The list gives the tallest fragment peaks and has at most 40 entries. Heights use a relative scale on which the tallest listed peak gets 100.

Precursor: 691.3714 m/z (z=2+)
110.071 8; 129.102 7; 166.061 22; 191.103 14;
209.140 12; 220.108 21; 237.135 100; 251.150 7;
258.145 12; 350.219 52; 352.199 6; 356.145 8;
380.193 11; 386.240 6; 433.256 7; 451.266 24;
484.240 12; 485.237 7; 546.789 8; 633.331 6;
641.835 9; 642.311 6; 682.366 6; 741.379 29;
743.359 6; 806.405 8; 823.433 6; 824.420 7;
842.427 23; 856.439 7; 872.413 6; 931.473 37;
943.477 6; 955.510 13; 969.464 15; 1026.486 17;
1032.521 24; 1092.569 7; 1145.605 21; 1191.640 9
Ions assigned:
237.135: b2
350.219: b3
931.473: y9
451.266: b4
1032.521: y10
1145.605: y11
191.103: y2
258.145: int(EK)
484.240: int(PEEK)
209.140: a2
641.835: y12²⁺
1191.640: b11
110.071: imm H
356.145: int(PEE)
546.789: b10²⁺
806.405: b7
251.150: int(HL)
1092.569: b10
433.256: b4-H2O
386.240: int(KSAV)
642.311: int(PEEKSA)
352.199: int(HLT)
682.366: p-H2O²⁺
First choice: VHLTPEEKSAVTA
Probability correct: 99%
Modifications: none
Chemical formula: C60H100N16O21
Calculated mass: 1380.7249 Da
Mass error: +2.4 ppm

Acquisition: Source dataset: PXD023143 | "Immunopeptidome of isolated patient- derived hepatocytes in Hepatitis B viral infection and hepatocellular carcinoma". Taxonomy: Homo sapiens. Take into account that no protease digestion was applied to these peptides. Fragmentation by HCD; spectra measured on Orbitrap Fusion Lumos.